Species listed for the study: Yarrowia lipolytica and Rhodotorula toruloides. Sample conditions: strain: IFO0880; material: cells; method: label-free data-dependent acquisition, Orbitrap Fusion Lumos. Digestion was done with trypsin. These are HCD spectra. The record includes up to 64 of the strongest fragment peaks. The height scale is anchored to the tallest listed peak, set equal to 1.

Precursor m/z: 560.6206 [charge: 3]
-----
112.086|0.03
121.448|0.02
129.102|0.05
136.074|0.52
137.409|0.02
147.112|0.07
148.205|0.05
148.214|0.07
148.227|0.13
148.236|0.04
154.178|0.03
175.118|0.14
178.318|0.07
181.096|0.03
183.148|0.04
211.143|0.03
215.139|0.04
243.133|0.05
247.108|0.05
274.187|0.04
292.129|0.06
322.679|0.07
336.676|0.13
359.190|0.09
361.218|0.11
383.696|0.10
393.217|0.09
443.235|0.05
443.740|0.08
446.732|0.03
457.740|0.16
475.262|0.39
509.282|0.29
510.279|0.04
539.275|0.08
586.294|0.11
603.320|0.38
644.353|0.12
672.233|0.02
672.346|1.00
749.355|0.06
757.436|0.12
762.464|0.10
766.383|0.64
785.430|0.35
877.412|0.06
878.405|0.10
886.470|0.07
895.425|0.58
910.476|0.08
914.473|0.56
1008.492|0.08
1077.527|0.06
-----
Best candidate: RPPSAYIEYQNSVR (prob. 99%)
Theoretical neutral mass: 1678.8427 Da; Mass error: -1.6 ppm; Intensity explained: 82%; Bond coverage: 9 of 13; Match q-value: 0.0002; Measured neutral mass: 1678.840 Da; Order not shown by the fragments: R1-A5
Identified fragments: y1 = 175.118, y2 = 274.187, y3 = 361.218, y4 = 475.262, y5 = 603.320, y6 = 766.383, y6++ = 383.696, y7 = 895.425, y9++ = 586.294, b5 = 509.282, b6 = 672.346, b6++ = 336.676, b7 = 785.430, b7++ = 393.217, b8 = 914.473, b8++ = 457.740, b9 = 1077.527, b9++ = 539.275, y6-NH3 = 749.355, y7-H2O = 877.412, y7-NH3 = 878.405, a6 = 644.353, a7 = 757.436, int IE-CO = 215.139, int IE = 243.133, int YQ = 292.129, imm(R-NH3) = 112.086, imm(Y) = 136.074